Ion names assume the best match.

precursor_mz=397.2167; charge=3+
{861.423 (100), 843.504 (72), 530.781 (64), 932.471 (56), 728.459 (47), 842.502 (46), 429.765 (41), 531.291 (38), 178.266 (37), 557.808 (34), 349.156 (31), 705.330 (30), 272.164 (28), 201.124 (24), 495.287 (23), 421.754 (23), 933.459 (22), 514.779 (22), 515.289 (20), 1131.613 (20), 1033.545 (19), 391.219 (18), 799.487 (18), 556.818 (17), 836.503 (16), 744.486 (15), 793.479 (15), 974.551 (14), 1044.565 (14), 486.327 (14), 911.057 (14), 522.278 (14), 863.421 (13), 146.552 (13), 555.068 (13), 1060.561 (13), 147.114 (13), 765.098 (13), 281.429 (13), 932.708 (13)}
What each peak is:
| m/z | ion |
|---|---|
| 147.11 | y1 |
| 744.49 | y6 |
| 429.77 | y7++ |
| 495.29 | y8++ |
| 486.33 | z4 |
| 728.46 | z6 |
| 842.50 | z7 |
| 421.75 | z7++ |
| 1044.57 | z9 |
| 522.28 | b9++ |
| 349.16 | c3 |
| 705.33 | c6 |
| 861.42 | c7 |
| 932.47 | c8 |
| 1060.56 | c9 |
| 530.78 | c9++ |
| 974.55 | z8+H |
| 391.22 | parent-H2O+++ |
Top hit: EAMNEIRAKK
Match probability: 99%
Elemental formula: C49H88N16O16S | Calculated monoisotopic mass: 1188.6285 Da | Explained intensity: 54% | Bonds covered: 8 of 9 | Source protein: Sperm-associated antigen 7 (SPAG7, O75391) | Location: 205-214 | Species: Homo sapiens | Neutral mass: 1188.628 Da | Residues the ladder does not order: E5-I6

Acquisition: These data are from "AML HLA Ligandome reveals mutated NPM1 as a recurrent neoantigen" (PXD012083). The sample was sourced from Homo sapiens. Sample details: clinical group: acute myeloid leukemia; extract: HLA-bound peptides (immunoprecipitation). Protease digestion: not performed. Fragmentation | EThcD.